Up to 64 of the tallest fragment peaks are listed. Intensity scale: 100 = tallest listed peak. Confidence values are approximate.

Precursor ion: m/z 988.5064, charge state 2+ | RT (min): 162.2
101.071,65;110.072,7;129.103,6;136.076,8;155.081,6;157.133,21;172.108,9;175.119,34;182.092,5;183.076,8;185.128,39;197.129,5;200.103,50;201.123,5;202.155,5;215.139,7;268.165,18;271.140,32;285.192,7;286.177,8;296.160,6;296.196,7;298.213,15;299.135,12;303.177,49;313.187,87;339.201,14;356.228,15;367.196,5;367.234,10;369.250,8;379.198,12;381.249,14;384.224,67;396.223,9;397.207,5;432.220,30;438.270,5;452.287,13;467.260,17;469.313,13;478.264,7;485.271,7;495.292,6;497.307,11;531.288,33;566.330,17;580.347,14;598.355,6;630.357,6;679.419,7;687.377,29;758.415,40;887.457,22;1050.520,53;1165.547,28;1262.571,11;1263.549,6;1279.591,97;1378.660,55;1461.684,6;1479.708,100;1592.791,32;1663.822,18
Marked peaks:
- y(1) +R, 175.119
- y(2) +Q, 303.177
- y(3) +E, 432.220
- y(4) +V, 531.288
- y(5) +V, 630.357
- y(6) +G, 687.377
- y(7) +A, 758.415
- y(8) +E, 887.457
- y(9) +Y, 1050.520
- y(10) +D, 1165.547
- y(11) +N, 1279.591
- y(12) +V, 1378.660
- y(13) +T, 1479.708
- y(14) +L, 1592.791
- y(15) +A, 1663.822
- b(2) +LA, 185.128
- b(3) +Q, 313.187
- b(4) +A, 384.224
- b(5) +L, 497.307
- b(6) +T, 598.355
- y(11)-NH3, 1262.571
- y(13)-H2O, 1461.684
- b(3)-NH3, 296.160
- b(4)-NH3, 367.196
- b(6)-H2O, 580.347
- b(7)-H2O, 679.419
- a(2), 157.133
- a(3), 285.192
- a(4), 356.228
- a(5), 469.313
- int AQ-CO, 172.108
- int LT-H2O, 197.129
- int AQ, 200.103
- int TV, 201.123
- int LT, 215.139
- int ALT-H2O, 268.165
- int AQA, 271.140
- int ALT, 286.177
- imm. Q, 101.071
- imm. Y, 136.076
Rank 1: LAQALTVNDYEAGVVEQR 99%
Elemental formula: C85H138N24O30
Calculated monoisotopic mass: 1975.0011 Da
Precursor mass error: -1.4 ppm
Bonds covered: 16 of 17
Measured neutral mass: 1974.998 Da
Order not fixed by the main ion series: L1-A2

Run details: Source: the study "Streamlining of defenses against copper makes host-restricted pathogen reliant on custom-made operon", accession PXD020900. Species of origin: Bordetella bronchiseptica. Sample details: material: cells; medium: Stainer-Scholte medium. Proteolysis: trypsin. Run on Q Exactive.